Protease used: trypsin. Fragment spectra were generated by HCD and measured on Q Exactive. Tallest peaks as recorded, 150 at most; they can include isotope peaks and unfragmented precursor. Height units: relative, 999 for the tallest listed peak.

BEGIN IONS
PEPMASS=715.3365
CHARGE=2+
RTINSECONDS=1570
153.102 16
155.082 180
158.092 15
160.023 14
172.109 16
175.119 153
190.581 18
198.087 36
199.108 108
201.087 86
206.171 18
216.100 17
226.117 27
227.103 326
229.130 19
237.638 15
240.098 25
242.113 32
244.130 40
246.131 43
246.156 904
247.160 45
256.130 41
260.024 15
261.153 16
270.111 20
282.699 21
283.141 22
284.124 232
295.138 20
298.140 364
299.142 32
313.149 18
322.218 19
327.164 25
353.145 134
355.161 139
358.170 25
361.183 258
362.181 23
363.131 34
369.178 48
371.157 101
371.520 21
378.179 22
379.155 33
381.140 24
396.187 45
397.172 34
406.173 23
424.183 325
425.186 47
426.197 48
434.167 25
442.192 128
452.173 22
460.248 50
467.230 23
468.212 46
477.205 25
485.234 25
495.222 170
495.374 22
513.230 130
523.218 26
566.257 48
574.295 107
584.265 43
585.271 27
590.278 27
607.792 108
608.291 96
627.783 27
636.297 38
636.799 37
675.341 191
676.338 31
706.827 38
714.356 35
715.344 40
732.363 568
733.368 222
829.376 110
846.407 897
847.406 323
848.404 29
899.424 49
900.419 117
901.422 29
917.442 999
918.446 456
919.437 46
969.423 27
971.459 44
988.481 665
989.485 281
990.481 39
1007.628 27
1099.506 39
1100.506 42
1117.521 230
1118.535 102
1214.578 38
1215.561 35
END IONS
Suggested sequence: ASGPEAANGTNVDAR
Confidence in the match: confident, 99%
Mods: none
Calculated monoisotopic mass: 1428.6593 Da
Intensity explained: 88%
Backbone bonds with an ion: 13 of 14
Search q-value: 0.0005
Neutral mass: 1428.658 Da
Residues whose order the peaks leave open: A1-S2
Peak identities: 155.082 = internal GP, 158.092 = y1-NH3, 175.119 = y1, 198.087 = b3-H2O, 199.108 = internal PE-CO, 201.087 = internal EA, 216.100 = b3, 227.103 = internal PE, 229.130 = y2-NH3, 242.113 = internal SGP, 246.156 = y2, 247.160 = y2 isotope, 284.124 = internal GPE, 295.138 = b4-H2O, 298.140 = internal PEA, 299.142 = internal PEA isotope, 313.149 = b4, 355.161 = internal GPEA, 358.170 = y7-NH3 2+, 361.183 = y3, 369.178 = internal PEAA, 371.157 = internal SGPE, 424.183 = b5-H2O, 425.186 = b5-H2O isotope, 442.192 = b5, 460.248 = y4, 485.234 = a6, 495.222 = b6-H2O, 513.230 = b6, 566.257 = b7-H2O, 574.295 = y5, 584.265 = b7, 585.271 = b7 isotope, 607.792 = y12 2+, 608.291 = y12 2+ isotope, 627.783 = y13-NH3 2+, 636.297 = y13 2+, 636.799 = y13 2+ isotope, 675.341 = y6, 706.827 = p-NH3 2+, 732.363 = y7, 733.368 = y7 isotope, 829.376 = y8-NH3, 846.407 = y8, 847.406 = y8 isotope, 848.404 = y8 2nd isotope, 899.424 = y9-H2O, 900.419 = y9-NH3, 901.422 = y9-NH3 isotope, 917.442 = y9, 918.446 = y9 isotope, 971.459 = y10-NH3, 988.481 = y10, 989.485 = y10 isotope, 990.481 = y10 2nd isotope, 1099.506 = y11-H2O, 1100.506 = y11-H2O isotope, 1117.521 = y11, 1214.578 = y12